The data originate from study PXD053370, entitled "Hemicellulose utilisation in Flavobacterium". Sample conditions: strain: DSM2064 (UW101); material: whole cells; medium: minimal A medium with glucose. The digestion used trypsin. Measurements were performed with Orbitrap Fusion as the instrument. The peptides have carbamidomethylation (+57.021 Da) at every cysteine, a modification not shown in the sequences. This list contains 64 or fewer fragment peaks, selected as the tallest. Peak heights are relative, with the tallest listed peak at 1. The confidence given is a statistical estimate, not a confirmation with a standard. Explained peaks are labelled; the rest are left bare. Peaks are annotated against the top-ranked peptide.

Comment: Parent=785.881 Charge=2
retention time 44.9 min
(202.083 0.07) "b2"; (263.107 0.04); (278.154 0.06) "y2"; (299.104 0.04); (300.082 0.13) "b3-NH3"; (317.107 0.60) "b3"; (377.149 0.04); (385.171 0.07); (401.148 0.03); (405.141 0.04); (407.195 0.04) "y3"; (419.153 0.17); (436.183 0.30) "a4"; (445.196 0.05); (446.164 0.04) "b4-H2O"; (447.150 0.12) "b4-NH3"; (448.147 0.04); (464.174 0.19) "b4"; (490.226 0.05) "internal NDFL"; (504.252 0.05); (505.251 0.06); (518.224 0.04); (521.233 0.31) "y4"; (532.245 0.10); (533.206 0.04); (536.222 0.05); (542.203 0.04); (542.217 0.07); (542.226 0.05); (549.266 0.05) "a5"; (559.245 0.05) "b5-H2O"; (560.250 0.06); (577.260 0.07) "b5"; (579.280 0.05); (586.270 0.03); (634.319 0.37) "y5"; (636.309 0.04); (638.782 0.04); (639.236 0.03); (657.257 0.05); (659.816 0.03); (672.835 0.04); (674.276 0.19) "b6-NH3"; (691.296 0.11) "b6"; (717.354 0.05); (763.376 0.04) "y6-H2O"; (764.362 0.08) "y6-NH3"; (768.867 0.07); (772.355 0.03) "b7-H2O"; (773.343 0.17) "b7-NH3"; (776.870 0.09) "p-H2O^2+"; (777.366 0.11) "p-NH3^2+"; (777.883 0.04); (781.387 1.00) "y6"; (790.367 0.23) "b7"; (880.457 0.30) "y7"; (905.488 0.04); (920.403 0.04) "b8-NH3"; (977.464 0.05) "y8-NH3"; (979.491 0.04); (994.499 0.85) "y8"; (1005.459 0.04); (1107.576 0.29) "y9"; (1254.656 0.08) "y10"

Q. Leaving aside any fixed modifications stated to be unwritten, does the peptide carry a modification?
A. No reportable modification.

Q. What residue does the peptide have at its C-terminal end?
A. Lysine (K).

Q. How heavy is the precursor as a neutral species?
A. The m/z less the proton mass (1.00728), all multiplied by 2, is 1569.747 Da.

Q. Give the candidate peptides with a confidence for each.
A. SNDFLNVFLNEMK
Estimated probability: 99%